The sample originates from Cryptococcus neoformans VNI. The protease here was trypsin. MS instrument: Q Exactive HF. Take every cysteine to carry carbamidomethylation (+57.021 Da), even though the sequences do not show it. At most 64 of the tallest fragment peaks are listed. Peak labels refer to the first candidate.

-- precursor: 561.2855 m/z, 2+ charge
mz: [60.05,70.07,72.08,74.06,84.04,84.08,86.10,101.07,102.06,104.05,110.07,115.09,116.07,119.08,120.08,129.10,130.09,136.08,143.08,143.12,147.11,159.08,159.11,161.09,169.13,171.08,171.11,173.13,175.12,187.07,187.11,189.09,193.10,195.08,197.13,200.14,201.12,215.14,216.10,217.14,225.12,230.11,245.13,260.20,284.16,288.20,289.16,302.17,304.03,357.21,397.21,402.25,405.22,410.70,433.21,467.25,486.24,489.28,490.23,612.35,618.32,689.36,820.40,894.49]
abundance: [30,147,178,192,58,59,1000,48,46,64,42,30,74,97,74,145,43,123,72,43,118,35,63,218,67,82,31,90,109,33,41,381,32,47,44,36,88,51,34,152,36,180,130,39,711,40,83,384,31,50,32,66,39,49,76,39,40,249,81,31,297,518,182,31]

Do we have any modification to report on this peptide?
None to report.

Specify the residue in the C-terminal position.
Arginine, written R.

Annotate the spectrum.
175.12 y1; 289.16 y2; 402.25 y3; 489.28 y4; 618.32 y5; 689.36 y6; 820.40 y7; 410.70 y7^2; 467.25 y8^2; 189.09 b2; 302.17 b3; 433.21 b4; 171.08 b2-18; 284.16 b3-18; 486.24 b5-18; 74.06 a1; 161.09 a2; 405.22 a4; 173.13 internal SL-28; 201.12 internal SL; 217.14 internal LM-28; 245.13 internal LM; 60.05 S immonium; 84.04 E-18 immonium; 86.10 L/I immonium; 102.06 E immonium; 104.05 M immonium

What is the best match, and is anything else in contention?
TSLMAESINR 0.99

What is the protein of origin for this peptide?
Phosphoribosylformylglycinamidine synthase (CNAG_04192, J9VWG3), residues 671 to 680.

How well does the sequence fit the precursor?
The mass error is +1.6 ppm, as the calculated m/z is 561.2846.

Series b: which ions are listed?
b2, b3 and b4.

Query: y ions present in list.
y1, y2, y3, y4, y5, y6, y7 and y8.